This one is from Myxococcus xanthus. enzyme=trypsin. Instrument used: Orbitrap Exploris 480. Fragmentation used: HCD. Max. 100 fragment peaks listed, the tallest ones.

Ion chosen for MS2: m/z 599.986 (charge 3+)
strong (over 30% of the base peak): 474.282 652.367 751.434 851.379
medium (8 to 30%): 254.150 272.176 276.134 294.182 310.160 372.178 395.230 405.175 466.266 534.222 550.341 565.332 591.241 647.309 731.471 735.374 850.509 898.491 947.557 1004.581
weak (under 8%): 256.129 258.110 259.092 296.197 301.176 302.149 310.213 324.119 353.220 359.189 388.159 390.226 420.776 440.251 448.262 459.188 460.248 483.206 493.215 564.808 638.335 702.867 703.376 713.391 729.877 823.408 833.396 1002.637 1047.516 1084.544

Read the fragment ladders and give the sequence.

The precursor at m/z 599.986, charge 3+, has a neutral mass of 1796.936 Da.

y series, reading in from the C-terminus, initial value water plus a proton (19.018):
y2 294.182: +275.164 = a gap, perhaps F + K
y3 395.230: +101.048 = T
y4 466.266: +71.036 = A
y5 565.332: +99.066 = V
y6 652.367: +87.035 = S
y7 751.434: +99.067 = V
y8 850.509: +99.075 = V
y9 947.557: +97.048 = P
y10 1004.581: +57.024 = G
Remainder from the last y ion to MH+: 793.36 = a stretch that the mass alone does not identify

b series, read from the N-terminus, starting from a proton (1.007):
b2 276.134: +275.127 = a gap, perhaps F + Q, or K + M(+15.99)
b3 405.175: +129.041 = E
b4 534.222: +129.047 = E
b5 647.309: +113.087 = L/I
b 1047.516: +400.207 = a stretch that the mass alone does not identify

From b 647.309, y 1004.581 and the neutral mass: 147.06 = F

Together the steps give [gap 275.127]EELFGPVVSVAT[gap 275.164], with each open stretch written as its mass. I and L are not distinguished.

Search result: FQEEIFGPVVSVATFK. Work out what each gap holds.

275.127 = FQ (calculated 275.127)
275.164 = FK (calculated 275.163)
Calculated mass 1796.935 Da; observed 1796.936 Da.

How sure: 99%
Identified fragments: y7 (751.434); y6 (652.367); y9++ (474.282); y8 (850.509); b2 (276.134); b5 (647.309); y10 (1004.581); y5 (565.332); y4 (466.266); b4 (534.222); y2 (294.182); y3 (395.230); y9 (947.557); b3 (405.175); int(GPV) (254.150); int(EEI) (372.178); b9 (1047.516); int(PVV) (296.197); int(EE) (259.092); y4-H2O (448.262); b7-H2O (833.396); int(QE) (258.110); int(GPVV) (353.220); int(FGP) (302.149)